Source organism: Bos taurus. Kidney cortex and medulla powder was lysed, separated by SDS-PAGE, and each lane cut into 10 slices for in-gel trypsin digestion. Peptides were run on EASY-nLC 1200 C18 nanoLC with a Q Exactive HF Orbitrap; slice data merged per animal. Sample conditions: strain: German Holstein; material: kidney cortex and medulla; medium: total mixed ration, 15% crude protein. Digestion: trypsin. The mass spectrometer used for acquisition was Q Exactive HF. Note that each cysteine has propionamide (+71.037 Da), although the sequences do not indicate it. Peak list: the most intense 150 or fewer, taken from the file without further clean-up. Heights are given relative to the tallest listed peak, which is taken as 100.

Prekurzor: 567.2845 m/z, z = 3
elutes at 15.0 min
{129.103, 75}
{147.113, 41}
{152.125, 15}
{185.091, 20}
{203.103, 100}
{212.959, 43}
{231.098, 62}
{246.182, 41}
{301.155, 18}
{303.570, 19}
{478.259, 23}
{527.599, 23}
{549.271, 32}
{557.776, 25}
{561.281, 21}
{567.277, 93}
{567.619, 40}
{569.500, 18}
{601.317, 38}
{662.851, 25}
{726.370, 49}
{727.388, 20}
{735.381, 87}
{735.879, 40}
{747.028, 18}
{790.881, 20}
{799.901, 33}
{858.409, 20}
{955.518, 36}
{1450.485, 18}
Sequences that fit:
1. TEEQEKPKEPEEVK 0.90
Mods: none
Elemental formula: C72H118N18O29
Explained intensity: 58%
Cleavages seen: 6 of 13
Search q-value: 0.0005
Residues whose order the peaks leave open: E3-K6, P7-E9, P10-E12
Assigned peaks:
| m/z | ion |
|---|---|
| 129.103 | y1-H2O |
| 147.113 | y1 |
| 203.103 | a2 |
| 231.098 | b2 |
| 246.182 | y2 |
| 478.259 | y8++ |
| 561.281 | precursor-H2O+++ |
| 601.317 | y5 |
| 726.370 | y12-H2O++ |
| 735.381 | y12++ |
| 735.879 | y12++ 13C |
| 799.901 | y13++ |
| 955.518 | y8 |